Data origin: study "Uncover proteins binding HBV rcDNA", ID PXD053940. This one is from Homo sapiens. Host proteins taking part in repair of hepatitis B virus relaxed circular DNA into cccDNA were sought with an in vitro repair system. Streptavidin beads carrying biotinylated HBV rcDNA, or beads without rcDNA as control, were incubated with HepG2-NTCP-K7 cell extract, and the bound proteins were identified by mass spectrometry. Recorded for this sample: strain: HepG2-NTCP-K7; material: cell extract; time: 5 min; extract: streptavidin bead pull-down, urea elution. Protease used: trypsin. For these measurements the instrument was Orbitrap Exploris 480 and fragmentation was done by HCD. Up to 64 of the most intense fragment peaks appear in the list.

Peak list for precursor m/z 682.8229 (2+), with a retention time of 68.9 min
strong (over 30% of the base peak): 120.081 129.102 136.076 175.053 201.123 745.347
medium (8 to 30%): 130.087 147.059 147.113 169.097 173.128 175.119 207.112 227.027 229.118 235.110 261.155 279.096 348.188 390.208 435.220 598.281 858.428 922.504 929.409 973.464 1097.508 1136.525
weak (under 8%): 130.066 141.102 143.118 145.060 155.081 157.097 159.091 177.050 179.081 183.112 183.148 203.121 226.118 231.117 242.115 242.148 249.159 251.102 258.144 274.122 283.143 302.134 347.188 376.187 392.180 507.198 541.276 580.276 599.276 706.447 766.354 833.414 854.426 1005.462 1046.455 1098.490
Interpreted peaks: imm(F) (120.081), y1-H2O (129.102), y1-NH3 (130.087), imm(Y) (136.076), int(SG) (145.060), y1 (147.113), a2 (201.123), b2 (229.118), int(YS) (251.102), y3 (261.155), int(YD) (279.096), y4 (348.188), int(DIF) (376.187), b3 (392.180), y5 (435.220), y6-H2O (580.276), y6 (598.281), y7 (745.347), y8 (858.428), y9 (973.464), y10 (1136.525)
Interpretation: DLYDIFYSSGGK (99%)
Modified residues: none
Molecular formula: C63H89N13O21
Theoretical neutral mass: 1363.6296 Da
Share of listed intensity explained: 59%
Backbone bonds with an ion: 9 of 11
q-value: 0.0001
Source protein: Zinc finger protein 318 (ZNF318, Q5VUA4)
Location: 1567-1578
Taxon: Homo sapiens
Precursor neutral mass: 1363.631 Da
Order not fixed by the main ion series: D1-L2